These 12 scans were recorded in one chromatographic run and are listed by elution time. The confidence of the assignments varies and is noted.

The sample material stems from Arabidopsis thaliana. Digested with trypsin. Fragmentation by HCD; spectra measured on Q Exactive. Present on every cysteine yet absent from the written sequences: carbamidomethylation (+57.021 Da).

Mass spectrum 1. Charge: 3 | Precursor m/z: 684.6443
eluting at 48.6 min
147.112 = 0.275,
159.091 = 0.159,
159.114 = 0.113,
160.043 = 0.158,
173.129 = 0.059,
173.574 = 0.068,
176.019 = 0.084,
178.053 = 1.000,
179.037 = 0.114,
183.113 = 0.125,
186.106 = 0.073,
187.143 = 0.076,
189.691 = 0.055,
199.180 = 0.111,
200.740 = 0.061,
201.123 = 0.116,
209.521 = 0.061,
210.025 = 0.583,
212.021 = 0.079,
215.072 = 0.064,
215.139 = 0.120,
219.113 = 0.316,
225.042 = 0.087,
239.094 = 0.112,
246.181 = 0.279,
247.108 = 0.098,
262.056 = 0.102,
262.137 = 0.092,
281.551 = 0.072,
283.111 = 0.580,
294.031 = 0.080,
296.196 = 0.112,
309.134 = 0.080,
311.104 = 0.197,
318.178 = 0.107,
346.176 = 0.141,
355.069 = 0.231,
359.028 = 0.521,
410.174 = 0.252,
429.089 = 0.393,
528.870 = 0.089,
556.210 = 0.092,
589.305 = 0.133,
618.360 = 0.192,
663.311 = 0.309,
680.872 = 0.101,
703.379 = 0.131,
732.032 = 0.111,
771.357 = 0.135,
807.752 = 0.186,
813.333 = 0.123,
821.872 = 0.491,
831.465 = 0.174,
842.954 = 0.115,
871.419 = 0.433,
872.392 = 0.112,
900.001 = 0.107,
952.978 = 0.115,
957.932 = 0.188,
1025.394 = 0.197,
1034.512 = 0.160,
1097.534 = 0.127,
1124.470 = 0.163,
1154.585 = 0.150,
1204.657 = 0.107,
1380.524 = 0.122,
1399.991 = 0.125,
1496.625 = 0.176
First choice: M(ox)YVTMDRYENDWSVVK
Confidence: probable, 90%
Modifications: oxidation on M1
Elemental formula: C90H134N22O29S2
Theoretical neutral mass: 2050.9128 Da
Intensity explained: 30%
Peak identities: a2 (283.111); y13++ (821.872); y14++ (871.419); prec-CH4SO+++ (663.311); y2 (246.181); y1 (147.112); b3 (410.174); b2 (311.104); y5 (618.360); imm. W (159.091); b3-CH4SO (346.176); y12++ (771.357); b2-CH4SO (247.108); y3++ (173.129)

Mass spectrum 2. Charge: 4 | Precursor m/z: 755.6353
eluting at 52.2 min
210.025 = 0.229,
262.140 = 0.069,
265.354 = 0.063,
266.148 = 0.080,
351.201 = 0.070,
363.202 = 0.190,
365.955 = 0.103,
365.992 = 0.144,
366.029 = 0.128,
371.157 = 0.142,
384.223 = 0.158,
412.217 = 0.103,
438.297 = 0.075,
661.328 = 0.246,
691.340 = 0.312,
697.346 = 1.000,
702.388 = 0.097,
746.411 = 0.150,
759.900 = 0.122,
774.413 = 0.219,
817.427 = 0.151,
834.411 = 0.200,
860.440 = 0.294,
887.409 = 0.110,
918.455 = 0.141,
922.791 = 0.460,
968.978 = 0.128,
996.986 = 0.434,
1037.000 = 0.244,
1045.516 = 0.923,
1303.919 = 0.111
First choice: VGPPPAPSGGLPGTDNSDQARDFALALKDR
Confidence: probable, 90%
Modifications: none
Elemental formula: C130H207N39O44
Theoretical neutral mass: 3018.5159 Da
Intensity explained: 65%
Peak identities: y19+++ (697.346); y19++ (1045.516); y27+++ (922.791); y18++ (996.986); y15++ (860.440); y19-NH3++ (1037.000); y24+++ (834.411); internal PPPA (363.202); b10 (817.427); internal PGTD (371.157); y13++ (759.900); internal PSGGL (412.217); y12++ (702.388); internal PPA (266.148); b4 (351.201)

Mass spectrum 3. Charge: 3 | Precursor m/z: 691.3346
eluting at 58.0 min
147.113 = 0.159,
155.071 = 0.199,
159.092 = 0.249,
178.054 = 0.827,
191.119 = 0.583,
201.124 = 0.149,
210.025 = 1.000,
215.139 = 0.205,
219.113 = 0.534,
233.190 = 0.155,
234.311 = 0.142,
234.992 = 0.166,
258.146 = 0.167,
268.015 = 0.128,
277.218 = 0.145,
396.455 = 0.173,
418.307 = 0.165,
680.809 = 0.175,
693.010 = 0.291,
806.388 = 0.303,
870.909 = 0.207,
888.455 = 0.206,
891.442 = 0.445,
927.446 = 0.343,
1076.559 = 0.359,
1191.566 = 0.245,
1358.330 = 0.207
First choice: FALESFWDGKSTAEDLQK
Confidence: probable, 90%
Modifications: none
Elemental formula: C94H138N22O31
Theoretical neutral mass: 2070.9898 Da
Intensity explained: 42%
Peak identities: a2 (191.119); b2 (219.113); y8 (891.442); y10 (1076.559); y16++ (927.446); y14++ (806.388); imm. W (159.092); y15++ (870.909); y2-NH3 (258.146); y1 (147.113)

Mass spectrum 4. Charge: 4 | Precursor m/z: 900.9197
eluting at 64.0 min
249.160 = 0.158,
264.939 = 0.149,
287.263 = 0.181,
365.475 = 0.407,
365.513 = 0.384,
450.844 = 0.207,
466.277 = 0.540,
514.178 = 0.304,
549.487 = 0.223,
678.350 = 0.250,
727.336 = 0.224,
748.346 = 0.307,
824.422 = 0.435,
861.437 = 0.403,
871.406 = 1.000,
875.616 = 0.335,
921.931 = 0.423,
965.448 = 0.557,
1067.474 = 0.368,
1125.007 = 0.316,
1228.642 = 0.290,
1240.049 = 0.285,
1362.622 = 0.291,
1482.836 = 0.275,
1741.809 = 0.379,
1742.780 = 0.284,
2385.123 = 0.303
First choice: TTYGDPLIYVTENGFSTPGDEDFEKATADYKR
Confidence: probable, 90%
Modifications: none
Elemental formula: C160H234N38O57
Theoretical neutral mass: 3599.6580 Da
Intensity explained: 50%
Peak identities: y15++ (871.406); y17++ (965.448); y3 (466.277); y7 (824.422); y16++ (921.931); b8 (861.437); y15 (1741.809); b7 (748.346); internal PGDED (514.178); y10 (1228.642)

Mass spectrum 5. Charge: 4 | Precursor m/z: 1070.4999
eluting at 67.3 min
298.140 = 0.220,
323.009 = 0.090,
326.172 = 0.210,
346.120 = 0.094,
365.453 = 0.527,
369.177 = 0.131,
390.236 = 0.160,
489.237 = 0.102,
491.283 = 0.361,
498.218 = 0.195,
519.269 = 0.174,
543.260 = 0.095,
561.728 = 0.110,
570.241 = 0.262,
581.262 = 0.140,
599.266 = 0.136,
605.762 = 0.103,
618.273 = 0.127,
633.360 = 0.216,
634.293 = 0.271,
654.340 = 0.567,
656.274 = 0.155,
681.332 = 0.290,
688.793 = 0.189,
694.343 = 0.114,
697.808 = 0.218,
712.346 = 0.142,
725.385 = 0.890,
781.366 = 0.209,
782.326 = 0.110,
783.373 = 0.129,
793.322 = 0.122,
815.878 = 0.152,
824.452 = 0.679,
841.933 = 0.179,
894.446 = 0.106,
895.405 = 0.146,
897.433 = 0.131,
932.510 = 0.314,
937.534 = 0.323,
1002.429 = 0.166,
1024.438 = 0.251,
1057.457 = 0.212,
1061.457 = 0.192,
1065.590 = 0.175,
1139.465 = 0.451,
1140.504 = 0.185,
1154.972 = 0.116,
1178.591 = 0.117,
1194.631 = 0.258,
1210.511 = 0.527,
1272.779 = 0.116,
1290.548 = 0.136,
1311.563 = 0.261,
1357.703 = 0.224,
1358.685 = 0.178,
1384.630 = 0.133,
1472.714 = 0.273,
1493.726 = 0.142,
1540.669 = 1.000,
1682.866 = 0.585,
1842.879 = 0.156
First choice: RYAQDFNEDATTQPAEAETLANCPIDYEQLVAYTGSVK
Confidence: secure, 99%
Modifications: only the fixed ones
Elemental formula: C185H280N48O67S
Theoretical neutral mass: 4277.9699 Da
Intensity explained: 71%
Protein's organism: Arabidopsis thaliana
Peak identities: b13 (1540.669); y7 (725.385); y8 (824.452); y15 (1682.866); y6 (654.340); b10 (1210.511); b9 (1139.465); y5 (491.283); y9 (937.534); y13 (1472.714); b5 (634.293); b9++ (570.241); b11 (1311.563); y11 (1194.631); b8 (1024.438); y12 (1357.703); internal PAE (298.140); b12-H2O++ (697.808); internal PID (326.172); b6 (781.366); internal PAEAE (498.218); b19-NH3++ (1061.457); y15++ (841.933); y10 (1065.590); b4 (519.269); y4 (390.236); y16 (1842.879); b11++ (656.274); b7 (895.405); internal PAEAET (599.266); b23-NH3++ (1290.548); internal PAEA (369.177); internal PIDYE (618.273); b9-NH3++ (561.728); b10++ (605.762); internal PIDY (489.237); internal ANC (346.120)

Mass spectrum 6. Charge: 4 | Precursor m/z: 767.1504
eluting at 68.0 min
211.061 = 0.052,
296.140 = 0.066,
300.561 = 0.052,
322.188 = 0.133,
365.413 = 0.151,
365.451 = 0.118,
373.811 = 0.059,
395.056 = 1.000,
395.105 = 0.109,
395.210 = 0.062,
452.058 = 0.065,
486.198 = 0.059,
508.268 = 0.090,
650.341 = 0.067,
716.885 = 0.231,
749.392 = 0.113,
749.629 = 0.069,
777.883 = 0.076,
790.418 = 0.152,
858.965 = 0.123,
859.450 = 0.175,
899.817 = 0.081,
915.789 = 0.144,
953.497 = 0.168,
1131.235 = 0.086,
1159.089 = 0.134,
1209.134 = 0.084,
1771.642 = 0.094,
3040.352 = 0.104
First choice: AHLVNDVEDVEKHFPGTLTAIRDWFR
Confidence: uncertain, 60%
Peak identities: y12++ (716.885); y13++ (790.418); y19++ (1159.089); b3 (322.188); y14++ (858.965); b7 (749.392); y3 (508.268)

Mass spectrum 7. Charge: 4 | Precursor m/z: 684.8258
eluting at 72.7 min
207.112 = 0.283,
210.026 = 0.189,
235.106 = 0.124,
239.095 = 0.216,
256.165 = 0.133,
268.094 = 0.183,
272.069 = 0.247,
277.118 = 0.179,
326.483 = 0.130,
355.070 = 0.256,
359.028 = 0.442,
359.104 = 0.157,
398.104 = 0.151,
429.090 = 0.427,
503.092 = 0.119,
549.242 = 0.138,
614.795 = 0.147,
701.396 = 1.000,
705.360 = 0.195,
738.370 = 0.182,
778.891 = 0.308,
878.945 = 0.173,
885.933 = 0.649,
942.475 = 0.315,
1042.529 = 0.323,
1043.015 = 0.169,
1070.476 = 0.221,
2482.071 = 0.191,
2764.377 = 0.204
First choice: ECSFESLLDVFWNRHDPTTLNR
Confidence: probable, 90%
Modifications: only the fixed ones
Elemental formula: C120H178N34O38S
Theoretical neutral mass: 2735.2762 Da
Intensity explained: 53%
Peak identities: y6 (701.396); y14++ (885.933); y17++ (1042.529); y15++ (942.475); y12++ (778.891); internal SF-CO (207.112); b2-H2O (272.069); y11++ (705.360); y18+++ (738.370); internal FE (277.118); b3-H2O (359.104); internal SF (235.106)

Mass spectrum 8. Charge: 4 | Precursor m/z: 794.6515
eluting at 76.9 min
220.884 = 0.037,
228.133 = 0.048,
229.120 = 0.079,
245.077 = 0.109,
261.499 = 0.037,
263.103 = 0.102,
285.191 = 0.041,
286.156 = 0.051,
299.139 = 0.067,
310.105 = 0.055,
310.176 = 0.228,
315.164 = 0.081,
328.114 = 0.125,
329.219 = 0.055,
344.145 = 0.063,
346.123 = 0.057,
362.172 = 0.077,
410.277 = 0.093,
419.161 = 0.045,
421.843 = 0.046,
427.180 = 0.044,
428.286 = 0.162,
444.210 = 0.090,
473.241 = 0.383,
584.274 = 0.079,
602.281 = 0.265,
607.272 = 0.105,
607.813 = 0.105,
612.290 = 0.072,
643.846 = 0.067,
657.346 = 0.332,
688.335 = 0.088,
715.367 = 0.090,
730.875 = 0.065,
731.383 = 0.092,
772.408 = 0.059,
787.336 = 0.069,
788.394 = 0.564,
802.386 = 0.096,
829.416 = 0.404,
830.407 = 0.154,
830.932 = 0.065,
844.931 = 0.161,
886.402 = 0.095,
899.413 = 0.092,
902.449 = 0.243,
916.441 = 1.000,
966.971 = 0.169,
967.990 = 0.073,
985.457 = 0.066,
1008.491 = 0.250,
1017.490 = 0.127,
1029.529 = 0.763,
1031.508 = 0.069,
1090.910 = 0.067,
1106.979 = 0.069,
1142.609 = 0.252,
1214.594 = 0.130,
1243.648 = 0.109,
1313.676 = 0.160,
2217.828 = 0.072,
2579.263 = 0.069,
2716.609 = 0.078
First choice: TVKVGGDGKDAWVFDIDETLLSNIEYYK
Confidence: secure, 99%
Modifications: none
Elemental formula: C145H219N33O47
Theoretical neutral mass: 3174.5761 Da
Intensity explained: 81%
Peak identities: y7 (916.441); y8 (1029.529); b15++ (788.394); y6 (829.416); y3 (473.241); b7 (657.346); y4 (602.281); y9 (1142.609); b19-H2O++ (1008.491); b17++ (902.449); y2 (310.176); b18++ (966.971); b4 (428.286); b16++ (844.931); b13 (1313.676); b12 (1214.594); b19++ (1017.490); internal DET-H2O (328.114); internal DE (245.077); y10 (1243.648); b12++ (607.813); internal FD (263.103); b4-H2O (410.277); y7-NH3 (899.413); b14++ M+1 (731.383); internal SNIE (444.210); y5 (715.367); internal KDA (315.164); internal DI (229.120); y4-H2O (584.274); internal VFD (362.172); b14++ (730.875); internal DID (344.145); internal DET (346.123); b3 (329.219); internal WV (286.156); internal NI (228.133); internal KVG (285.191)

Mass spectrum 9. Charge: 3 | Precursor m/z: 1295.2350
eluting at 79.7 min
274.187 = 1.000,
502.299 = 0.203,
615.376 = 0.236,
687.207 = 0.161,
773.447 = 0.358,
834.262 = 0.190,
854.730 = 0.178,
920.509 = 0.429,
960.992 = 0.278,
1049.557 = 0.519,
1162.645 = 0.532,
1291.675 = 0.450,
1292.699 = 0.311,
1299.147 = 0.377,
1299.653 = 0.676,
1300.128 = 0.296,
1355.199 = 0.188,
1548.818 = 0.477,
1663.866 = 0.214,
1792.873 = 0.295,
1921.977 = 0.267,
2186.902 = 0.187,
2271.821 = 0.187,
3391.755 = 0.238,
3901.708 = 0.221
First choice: TEEDDDFCM(ox)QPDTSLYKEDGSLEIEFSALLDVR
Confidence: probable, 90%
Modifications: oxidation on M9
Elemental formula: C165H251N39O65S2
Theoretical neutral mass: 3882.6976 Da
Intensity explained: 76%
Protein's organism: Arabidopsis thaliana
Peak identities: y2 (274.187); y23++ M+1 (1299.653); y10 (1162.645); y9 (1049.557); y14 (1548.818); y11 (1291.675); y8 (920.509); y23++ (1299.147); y7 (773.447); y16 (1792.873); y17++ (960.992); y5 (615.376); y15 (1663.866); y4 (502.299); b7-H2O (834.262); b6-H2O (687.207)

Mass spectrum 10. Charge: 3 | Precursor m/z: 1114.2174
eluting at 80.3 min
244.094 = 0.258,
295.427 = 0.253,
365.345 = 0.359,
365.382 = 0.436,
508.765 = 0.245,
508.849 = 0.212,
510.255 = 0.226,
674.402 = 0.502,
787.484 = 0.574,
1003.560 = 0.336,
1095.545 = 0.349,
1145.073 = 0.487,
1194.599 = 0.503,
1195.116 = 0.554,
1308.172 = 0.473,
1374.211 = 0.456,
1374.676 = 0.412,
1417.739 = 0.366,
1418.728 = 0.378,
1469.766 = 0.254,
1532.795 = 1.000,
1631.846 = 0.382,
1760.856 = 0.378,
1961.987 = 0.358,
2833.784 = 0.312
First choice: GFDQFMNLVVDNTVEVNGDDKTDIGMVVIR
Confidence: probable, 90%
Modifications: none
Elemental formula: C144H230N38O49S2
Theoretical neutral mass: 3339.6115 Da
Intensity explained: 42%
Peak identities: y7 (787.484); y22++ (1194.599); y6 (674.402); y21++ (1145.073); y24++ (1308.172); y15 (1631.846); y13 (1418.728); y20++ (1095.545); y9 (1003.560); internal DQ (244.094)

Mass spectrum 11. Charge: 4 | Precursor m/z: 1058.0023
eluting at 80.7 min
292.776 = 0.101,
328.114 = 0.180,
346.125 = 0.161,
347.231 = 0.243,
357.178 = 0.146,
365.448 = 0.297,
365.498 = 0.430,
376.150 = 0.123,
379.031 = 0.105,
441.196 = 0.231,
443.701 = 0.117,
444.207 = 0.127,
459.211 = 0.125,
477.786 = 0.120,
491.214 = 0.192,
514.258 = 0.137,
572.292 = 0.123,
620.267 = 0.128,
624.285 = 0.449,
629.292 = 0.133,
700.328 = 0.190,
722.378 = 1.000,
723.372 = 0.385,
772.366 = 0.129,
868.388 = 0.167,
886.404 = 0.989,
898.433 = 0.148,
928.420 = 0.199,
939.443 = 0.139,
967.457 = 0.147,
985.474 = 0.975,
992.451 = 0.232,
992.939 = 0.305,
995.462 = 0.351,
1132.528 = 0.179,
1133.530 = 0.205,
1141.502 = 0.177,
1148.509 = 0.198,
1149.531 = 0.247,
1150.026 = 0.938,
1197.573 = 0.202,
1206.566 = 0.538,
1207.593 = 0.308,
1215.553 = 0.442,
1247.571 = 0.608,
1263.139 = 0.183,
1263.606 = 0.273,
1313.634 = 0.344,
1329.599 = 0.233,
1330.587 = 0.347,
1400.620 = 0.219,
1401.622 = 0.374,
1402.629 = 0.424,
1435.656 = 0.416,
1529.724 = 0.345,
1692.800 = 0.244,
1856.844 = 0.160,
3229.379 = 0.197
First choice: VGGDGKDAWVFDIDETLLSNIEYYKANGYGSEPYDSIK
Confidence: probable, 90%
Modifications: none
Elemental formula: C191H278N44O65
Theoretical neutral mass: 4227.9801 Da
Intensity explained: 56%
Peak identities: y6 (722.378); b9 (886.404); b10 (985.474); b12 (1247.571); b12++ (624.285); y11 (1215.553); y13 M+2 (1402.629); y13 M+1 (1401.622); y9 (995.462); y20++ (1149.531); y3 (347.231); y12 (1329.599); y17++ (992.451); y13 (1400.620); b11 M+1 (1133.530); y21-NH3++ (1197.573); internal FDID (491.214); b8 (700.328); internal DET-H2O (328.114); b11 (1132.528); y10-NH3 (1141.502); b9-H2O (868.388); internal DET (346.125); b26+++ (967.457); internal NIE (357.178); b6 (514.258); b7 (629.292); internal SNIE (444.207); internal IDET (459.211); internal PYD (376.150); b9++ (443.701)

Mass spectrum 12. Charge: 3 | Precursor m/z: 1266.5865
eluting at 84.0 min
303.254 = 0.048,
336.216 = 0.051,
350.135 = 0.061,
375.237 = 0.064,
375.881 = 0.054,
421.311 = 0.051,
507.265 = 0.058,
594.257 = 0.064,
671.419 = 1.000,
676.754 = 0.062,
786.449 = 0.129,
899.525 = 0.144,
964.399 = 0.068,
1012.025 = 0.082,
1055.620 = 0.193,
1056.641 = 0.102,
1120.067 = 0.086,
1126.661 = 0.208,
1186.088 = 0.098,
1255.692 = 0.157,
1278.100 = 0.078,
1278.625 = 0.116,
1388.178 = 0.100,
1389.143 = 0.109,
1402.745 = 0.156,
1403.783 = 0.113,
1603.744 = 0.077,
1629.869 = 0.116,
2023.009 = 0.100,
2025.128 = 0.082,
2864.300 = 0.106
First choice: IMFSDWENGYNAMTDTYENLFEAGVIDPAKVTR
Confidence: probable, 90%
Modifications: none
Elemental formula: C169H249N41O55S2
Theoretical neutral mass: 3796.7389 Da
Intensity explained: 66%
Peak identities: y6 (671.419); y11 (1126.661); y10 (1055.620); y12 (1255.692); y13 (1402.745); y8 (899.525); y7 (786.449); y15 (1629.869); y25++ (1388.178); y20++ (1120.067); y18++ (1012.025); y3 (375.237); b5 (594.257); internal FSD (350.135); y6++ (336.216)